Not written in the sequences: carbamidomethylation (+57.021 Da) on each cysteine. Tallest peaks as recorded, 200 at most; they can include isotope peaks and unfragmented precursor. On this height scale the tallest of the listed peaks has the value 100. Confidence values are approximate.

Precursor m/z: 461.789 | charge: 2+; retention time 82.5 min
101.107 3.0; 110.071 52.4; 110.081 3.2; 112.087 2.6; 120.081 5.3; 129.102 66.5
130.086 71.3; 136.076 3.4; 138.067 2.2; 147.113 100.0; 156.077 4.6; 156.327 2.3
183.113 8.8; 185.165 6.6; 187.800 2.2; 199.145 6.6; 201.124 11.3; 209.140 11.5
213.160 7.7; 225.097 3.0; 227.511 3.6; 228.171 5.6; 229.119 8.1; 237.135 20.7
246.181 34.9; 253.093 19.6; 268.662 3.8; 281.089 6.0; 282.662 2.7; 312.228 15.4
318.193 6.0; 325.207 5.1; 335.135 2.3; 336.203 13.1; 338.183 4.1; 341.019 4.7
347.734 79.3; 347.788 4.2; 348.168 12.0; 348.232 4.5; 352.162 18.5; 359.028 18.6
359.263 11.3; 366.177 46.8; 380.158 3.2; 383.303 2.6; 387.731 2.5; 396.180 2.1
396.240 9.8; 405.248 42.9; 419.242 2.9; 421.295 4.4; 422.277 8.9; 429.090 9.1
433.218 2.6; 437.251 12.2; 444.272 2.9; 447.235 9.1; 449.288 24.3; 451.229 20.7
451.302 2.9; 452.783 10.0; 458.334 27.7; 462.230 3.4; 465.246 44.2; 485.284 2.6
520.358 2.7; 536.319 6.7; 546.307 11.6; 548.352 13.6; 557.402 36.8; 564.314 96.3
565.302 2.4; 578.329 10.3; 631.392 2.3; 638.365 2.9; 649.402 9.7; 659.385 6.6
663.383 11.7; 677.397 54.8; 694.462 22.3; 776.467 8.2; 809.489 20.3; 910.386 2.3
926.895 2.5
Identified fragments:
ion	m/z
y1	147.113
y5	557.402
y6	694.462
y6²⁺	347.734
y7	809.489
y7²⁺	405.248
b2	229.119
b3	366.177
b6	663.383
b7	776.467
y1-H2O	129.102
y1-NH3	130.086
y7-H2O²⁺	396.240
b3-H2O	348.168
a2	201.124
a3	338.183
precursor-H2O²⁺	452.783
int. DH-CO	225.097
int. DH	253.093
K immonium	101.107
H immonium	110.071
y6²⁺+i	348.232
First choice: LDHILAIK
Confidence in the match: fairly confident, 95%
Calculated mass: 921.5648 Da; Explained intensity: 50%; Bonds covered: 5 of 7; Protein: Uncharacterized protein YDR179W-A (YDR179W-A, Q03983); Species: Saccharomyces cerevisiae; Observed mass: 921.563 Da; Order taken from the database: I4-A6

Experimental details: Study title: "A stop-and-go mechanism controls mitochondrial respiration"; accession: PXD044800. In terms of species, the sample is from Saccharomyces cerevisiae. Recorded for this sample: material: mitochondria. The peptides come from proteins digested with trypsin. Run on Orbitrap Exploris 480.